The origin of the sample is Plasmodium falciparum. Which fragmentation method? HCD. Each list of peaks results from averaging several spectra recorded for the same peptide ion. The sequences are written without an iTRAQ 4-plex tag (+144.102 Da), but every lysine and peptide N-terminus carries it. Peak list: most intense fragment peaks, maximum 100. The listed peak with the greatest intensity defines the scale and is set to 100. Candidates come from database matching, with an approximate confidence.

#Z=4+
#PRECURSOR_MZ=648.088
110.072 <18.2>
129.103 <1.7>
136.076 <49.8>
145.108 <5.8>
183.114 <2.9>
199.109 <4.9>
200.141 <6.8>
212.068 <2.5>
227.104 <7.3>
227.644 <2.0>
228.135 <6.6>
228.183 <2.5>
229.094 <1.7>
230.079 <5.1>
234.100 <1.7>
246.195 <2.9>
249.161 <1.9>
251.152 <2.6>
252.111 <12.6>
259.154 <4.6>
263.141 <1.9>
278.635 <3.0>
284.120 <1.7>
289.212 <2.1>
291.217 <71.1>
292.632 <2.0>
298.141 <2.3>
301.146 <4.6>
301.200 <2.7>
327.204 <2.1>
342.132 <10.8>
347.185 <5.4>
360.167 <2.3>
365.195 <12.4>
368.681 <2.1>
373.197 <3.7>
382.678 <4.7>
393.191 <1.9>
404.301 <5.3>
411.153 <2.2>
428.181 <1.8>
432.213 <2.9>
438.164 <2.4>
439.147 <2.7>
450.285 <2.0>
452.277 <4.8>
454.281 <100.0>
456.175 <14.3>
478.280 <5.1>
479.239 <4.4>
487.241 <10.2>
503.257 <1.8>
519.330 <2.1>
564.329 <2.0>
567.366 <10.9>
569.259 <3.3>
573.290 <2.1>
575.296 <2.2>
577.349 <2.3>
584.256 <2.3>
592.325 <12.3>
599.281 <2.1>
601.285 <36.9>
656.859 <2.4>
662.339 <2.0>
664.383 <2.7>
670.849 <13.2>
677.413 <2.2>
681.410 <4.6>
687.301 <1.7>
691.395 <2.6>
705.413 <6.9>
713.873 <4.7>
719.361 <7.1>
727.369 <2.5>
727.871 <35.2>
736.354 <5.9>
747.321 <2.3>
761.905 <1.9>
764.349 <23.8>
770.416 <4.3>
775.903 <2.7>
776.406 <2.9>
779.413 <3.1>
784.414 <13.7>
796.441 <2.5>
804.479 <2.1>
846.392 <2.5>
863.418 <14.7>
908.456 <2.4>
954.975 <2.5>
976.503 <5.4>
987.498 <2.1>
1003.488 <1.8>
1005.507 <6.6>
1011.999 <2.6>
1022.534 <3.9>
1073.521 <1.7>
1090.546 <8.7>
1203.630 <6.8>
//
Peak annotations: 110.072 = imm(H); 136.076 = imm(Y); 145.108 = intact tag; 199.109 = PE-CO internal; 200.141 = LN-CO internal; 227.104 = PE internal; 227.644 = y2++; 228.135 = LN internal; 229.094 = NN internal; 230.079 = DN internal; 251.152 = IH internal; 252.111 = HN internal; 259.154 = b1; 263.141 = YV internal; 291.217 = y1; 327.204 = VLN internal; 342.132 = PED internal; 365.195 = NIH internal; 373.197 = b2; 454.281 = y2; 456.175 = PEDN internal; 478.280 = LNIH internal; 479.239 = NIHN internal; 487.241 = b3; 503.257 = y7-NH3++; 567.366 = y3; 569.259 = PEDNL internal; 573.290 = a4; 584.256 = b4-NH3; 601.285 = b4; 662.339 = b10-NH3++; 664.383 = y4-NH3; 670.849 = b10++; 681.410 = y4; 719.361 = b11-NH3++; 727.871 = b11++; 736.354 = a5; 747.321 = b5-NH3; 764.349 = b5; 775.903 = b12-NH3++; 776.406 = b12-NH3++ iso1; 779.413 = y5-NH3; 784.414 = b12++; 796.441 = y5; 846.392 = b6-NH3; 863.418 = b6; 908.456 = y6-NH3; 954.975 = b15++; 976.503 = b7; 1003.488 = b16-NH3++; 1005.507 = y7-NH3; 1011.999 = b16++; 1022.534 = y7; 1073.521 = b8-NH3; 1090.546 = b8; 1203.630 = b9
What it could be:
* NNNNYVLNIHNIPEDNLYK [99%]
Modified residues: only the fixed ones
Monoisotopic mass: 2588.3227 Da
Backbone bonds with an ion: 17 of 18
Order not fixed by the main ion series: P13-E14